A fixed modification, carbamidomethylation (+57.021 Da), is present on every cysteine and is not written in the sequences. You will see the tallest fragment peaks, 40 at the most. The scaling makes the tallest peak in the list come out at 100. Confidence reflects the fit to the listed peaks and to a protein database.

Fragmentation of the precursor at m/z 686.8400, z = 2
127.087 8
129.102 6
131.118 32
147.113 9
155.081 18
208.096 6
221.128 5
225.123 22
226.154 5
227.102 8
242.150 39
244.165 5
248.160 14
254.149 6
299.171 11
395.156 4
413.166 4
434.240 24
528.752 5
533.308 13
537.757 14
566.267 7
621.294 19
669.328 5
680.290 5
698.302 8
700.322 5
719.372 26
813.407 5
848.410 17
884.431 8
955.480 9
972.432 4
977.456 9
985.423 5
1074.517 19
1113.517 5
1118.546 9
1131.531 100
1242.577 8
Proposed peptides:
- LQGPEEGEVWTK (almost certain, 99%)
Mods: none
Bond coverage: 9 of 11
Observed mass: 1371.665 Da
Order not fixed by the main ion series: L1-Q2, G7-E8
Labelled peaks: 127.087 internal-GP-CO, 129.102 y1-H2O, 147.113 y1, 155.081 internal-GP, 225.123 b2-NH3, 227.102 internal-PE, 242.150 b2, 248.160 y2, 299.171 b3, 413.166 internal-GPEE, 434.240 y3, 528.752 y9-H2O 2+, 533.308 y4, 537.757 y9 2+, 566.267 y10 2+, 621.294 y11-H2O 2+, 719.372 y6, 848.410 y7, 977.456 y8, 1074.517 y9, 1113.517 y10-H2O, 1131.531 y10

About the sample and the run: The sample: run type: standard. MS2 fragmentation method: HCD. No biological sample was used; the peptides were synthesised.